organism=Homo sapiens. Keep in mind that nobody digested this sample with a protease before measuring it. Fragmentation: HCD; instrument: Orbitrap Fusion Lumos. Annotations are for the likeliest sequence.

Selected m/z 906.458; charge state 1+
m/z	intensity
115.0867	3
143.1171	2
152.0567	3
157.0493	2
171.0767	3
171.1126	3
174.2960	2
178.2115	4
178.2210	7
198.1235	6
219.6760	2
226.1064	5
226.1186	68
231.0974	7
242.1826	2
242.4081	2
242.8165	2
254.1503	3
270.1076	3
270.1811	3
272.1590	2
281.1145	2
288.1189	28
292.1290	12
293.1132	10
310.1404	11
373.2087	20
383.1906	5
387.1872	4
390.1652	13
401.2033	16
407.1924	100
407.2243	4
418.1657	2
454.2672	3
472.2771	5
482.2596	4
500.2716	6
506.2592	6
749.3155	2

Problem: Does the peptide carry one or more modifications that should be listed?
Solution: Modifications to report: none.

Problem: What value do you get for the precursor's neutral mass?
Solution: In daltons, 905.451, from (m/z − 1.00728) × 1.

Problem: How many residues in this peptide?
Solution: Its length is 8 residues.

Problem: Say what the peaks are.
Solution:
ion	m/z
internal-GI-CO	143.1171
internal-GI	171.1126
internal-PQ-CO	198.1235
internal-PQ	226.1186
b(2)	231.0974
internal-GIV	270.1811
b(3)	288.1189
y(2)-H2O	292.1290
y(2)	310.1404
a(4)	373.2087
b(4)-H2O	383.1906
b(4)	401.2033
y(3)	407.1924
a(5)	472.2771
b(5)-H2O	482.2596
b(5)	500.2716
y(4)	506.2592

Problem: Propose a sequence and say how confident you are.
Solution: TEGIVPQY - near certain